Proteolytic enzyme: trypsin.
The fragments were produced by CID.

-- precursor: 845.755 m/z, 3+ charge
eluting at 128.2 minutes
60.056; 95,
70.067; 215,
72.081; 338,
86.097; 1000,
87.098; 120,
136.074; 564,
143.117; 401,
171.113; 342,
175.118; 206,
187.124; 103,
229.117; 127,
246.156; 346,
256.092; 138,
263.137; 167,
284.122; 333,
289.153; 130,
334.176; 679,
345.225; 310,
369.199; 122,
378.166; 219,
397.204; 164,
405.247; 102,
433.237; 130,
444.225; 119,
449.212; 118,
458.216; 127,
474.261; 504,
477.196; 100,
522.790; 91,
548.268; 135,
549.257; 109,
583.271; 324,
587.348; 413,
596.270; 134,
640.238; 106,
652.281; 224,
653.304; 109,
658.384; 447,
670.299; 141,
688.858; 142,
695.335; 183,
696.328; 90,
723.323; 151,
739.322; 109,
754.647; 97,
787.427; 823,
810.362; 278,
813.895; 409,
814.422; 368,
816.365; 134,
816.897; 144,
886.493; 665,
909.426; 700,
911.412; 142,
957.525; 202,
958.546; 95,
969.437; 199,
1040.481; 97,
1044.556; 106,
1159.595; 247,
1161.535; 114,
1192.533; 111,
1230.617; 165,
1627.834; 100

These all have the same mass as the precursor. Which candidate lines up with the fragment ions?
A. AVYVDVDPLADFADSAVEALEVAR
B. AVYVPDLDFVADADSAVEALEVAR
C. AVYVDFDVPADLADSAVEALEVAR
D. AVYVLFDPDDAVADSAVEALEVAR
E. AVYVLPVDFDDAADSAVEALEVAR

C
Matched fragment ions of the b and y series: 17 for A, 16 for B, 21 for C, 16 for D and 16 for E.

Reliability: 99%
Identified fragments: 70.067 -> P immonium, 72.081 -> V immonium, 86.097 -> L/I immonium, 136.074 -> Y immonium, 143.117 -> a2, 171.113 -> b2, 175.118 -> y1, 229.117 -> internal DL, 246.156 -> y2, 263.137 -> internal VY, 284.122 -> internal PAD, 334.176 -> b3, 345.225 -> y3, 378.166 -> internal YVD, 397.204 -> internal PADL, 405.247 -> a4, 433.237 -> b4, 474.261 -> y4, 477.196 -> internal VDFD, 522.790 -> y10^2+, 548.268 -> b5, 583.271 -> internal PADLAD, 587.348 -> y5, 658.384 -> y6, 695.335 -> b6, 787.427 -> y7, 810.362 -> b7, 886.493 -> y8, 909.426 -> b8, 957.525 -> y9, 1044.556 -> y10, 1159.595 -> y11, 1192.533 -> b11, 1230.617 -> y12